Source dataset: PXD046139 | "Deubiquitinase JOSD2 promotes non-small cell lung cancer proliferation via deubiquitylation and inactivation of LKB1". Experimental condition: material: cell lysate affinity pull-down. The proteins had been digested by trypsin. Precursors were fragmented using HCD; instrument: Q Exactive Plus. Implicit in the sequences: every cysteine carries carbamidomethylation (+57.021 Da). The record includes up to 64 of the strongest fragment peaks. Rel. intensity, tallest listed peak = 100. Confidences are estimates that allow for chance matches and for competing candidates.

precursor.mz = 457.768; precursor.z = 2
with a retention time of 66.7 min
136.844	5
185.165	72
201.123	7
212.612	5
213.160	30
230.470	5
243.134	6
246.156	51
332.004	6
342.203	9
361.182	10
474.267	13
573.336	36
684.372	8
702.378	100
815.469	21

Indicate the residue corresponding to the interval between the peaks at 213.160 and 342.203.
A difference of 129.043 is observed; it matches glutamate (E), residue mass 129.043.

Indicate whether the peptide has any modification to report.
No, none.

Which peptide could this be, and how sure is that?
* VLEVLDAR	very high

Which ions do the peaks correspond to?
a2 = 185.165, b2 = 213.160, int(LE) = 243.134, y2 = 246.156, b3 = 342.203, y3 = 361.182, y4 = 474.267, y5 = 573.336, y6-H2O = 684.372, y6 = 702.378, y7 = 815.469

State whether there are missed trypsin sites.
The peptide contains none.